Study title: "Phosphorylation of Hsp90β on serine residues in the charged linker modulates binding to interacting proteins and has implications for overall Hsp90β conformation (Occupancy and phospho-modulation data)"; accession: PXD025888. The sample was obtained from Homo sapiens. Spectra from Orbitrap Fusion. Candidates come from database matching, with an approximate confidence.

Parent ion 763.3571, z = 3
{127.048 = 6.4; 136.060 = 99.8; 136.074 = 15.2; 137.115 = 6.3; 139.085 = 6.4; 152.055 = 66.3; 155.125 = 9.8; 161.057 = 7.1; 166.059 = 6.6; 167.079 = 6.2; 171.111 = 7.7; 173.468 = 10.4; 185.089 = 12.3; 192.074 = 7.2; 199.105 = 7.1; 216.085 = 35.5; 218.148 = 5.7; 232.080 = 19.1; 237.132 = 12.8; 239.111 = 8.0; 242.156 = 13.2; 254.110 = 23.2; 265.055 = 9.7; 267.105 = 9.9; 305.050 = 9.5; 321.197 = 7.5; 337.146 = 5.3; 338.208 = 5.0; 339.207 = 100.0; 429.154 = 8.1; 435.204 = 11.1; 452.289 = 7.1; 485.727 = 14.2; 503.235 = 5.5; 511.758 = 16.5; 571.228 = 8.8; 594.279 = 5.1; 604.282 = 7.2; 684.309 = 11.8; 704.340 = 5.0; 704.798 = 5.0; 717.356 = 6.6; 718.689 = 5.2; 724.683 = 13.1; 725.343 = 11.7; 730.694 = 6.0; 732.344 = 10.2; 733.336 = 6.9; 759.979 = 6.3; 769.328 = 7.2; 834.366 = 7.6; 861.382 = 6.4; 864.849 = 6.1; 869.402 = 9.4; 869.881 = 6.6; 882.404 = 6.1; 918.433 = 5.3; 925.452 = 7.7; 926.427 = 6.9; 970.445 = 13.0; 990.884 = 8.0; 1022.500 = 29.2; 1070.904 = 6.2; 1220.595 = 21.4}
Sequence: S(+79.97)PSTTYLHTPTPSEDAAIPSK(+8.01)
Est. probability: 75%
Not ruled out: SPS(+79.97)TTYLHTPTPSEDAAIPSK(+8.01) [15%]
The peaks do not settle the modification site.
Protein: Chromatin assembly factor 1 subunit A (CHAF1A, Q13111)
Location: 775-795
Organism: Homo sapiens
Precursor neutral mass: 2287.049 Da
Matched peaks (top candidate):
136.074,Y immonium
137.115,y1-H2O
155.125,y1
167.079,b2-H3PO4
171.111,internal-TP-CO
185.089,internal-PS
199.105,internal-TP
239.111,internal-HT
242.156,y2
254.110,b3-H3PO4
265.055,b2
321.197,y3-H2O
339.207,y3
429.154,internal-PSED
435.204,b8-H3PO4²⁺
452.289,y4
485.727,b9-H3PO4²⁺
511.758,y10²⁺
571.228,internal-PSEDAA
730.694,precursor-H3PO4³⁺
732.344,b7-H3PO4
733.336,b7-H3PO4+i
834.366,b16-H3PO4²⁺
869.402,b8-H3PO4
869.881,b17-H3PO4²⁺
925.452,y9
926.427,b18-H3PO4²⁺
970.445,b9-H3PO4
1022.500,y10
1220.595,y12